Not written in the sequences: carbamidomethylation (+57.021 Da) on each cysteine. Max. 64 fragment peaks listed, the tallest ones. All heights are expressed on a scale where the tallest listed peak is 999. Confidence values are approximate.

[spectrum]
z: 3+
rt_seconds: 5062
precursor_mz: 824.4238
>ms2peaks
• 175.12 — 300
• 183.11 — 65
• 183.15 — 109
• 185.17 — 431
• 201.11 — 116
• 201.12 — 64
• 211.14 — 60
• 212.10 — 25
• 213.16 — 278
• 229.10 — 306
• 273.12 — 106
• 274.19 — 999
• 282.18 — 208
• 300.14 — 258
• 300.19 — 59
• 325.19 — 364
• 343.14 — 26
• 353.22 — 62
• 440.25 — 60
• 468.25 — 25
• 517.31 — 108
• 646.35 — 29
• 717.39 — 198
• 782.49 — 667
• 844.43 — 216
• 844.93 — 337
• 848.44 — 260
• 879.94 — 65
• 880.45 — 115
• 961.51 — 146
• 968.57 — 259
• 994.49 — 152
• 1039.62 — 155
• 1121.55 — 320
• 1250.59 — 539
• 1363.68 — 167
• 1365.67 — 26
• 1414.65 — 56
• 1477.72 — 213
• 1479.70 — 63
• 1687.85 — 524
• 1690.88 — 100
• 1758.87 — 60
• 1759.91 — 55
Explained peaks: 274.19 = y2, 1250.59 = y10, 1687.85 = y14, 185.17 = a2, 325.19 = internal-PLN, 844.93 = y14^2+ iso1, 1121.55 = y9, 229.10 = internal-PM, 175.12 = y1, 213.16 = b2, 848.44 = y7, 300.14 = internal-PMA, 844.43 = y14^2+, 1477.72 = y12, 282.18 = b3-H2O, 717.39 = y6, 1363.68 = y11, 961.51 = y8, 201.11 = internal-PM-CO, 880.45 = y15^2+ iso1, 183.15 = internal-PL-CO, 517.31 = y4, 273.12 = internal-SAN, 183.11 = internal-LS-H2O, 879.94 = y15^2+, 201.12 = internal-LS, 353.22 = b4-H2O, 211.14 = internal-PL, 300.19 = b3, 646.35 = y5, 343.14 = internal-NPM, 212.10 = internal-NP, 468.25 = b5-NH3
Leading candidate: VLSANPMAPLNIECLMAEKDVR
Confidence: high
PTMs: only the fixed ones | Intensity explained: 81% | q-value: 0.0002 | Measured neutral mass: 2470.250 Da | Stretches of unproven order: V1-L2, A4-M7, P9-L10, K19-D20

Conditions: organism=Arabidopsis thaliana. Sample conditions: strain: Col-0; material: roots; treatment: naphthyl acetic acid; dose: 5 µM; time: 3 days after treatment (17 days growth); medium: 0.3x Murashige and Skoog, 1% sucrose, liquid; extract: anti-GFP co-immunoprecipitation of crosslinked microsomes. Enzymatic digestion was performed using trypsin. These spectra were measured on Q Exactive.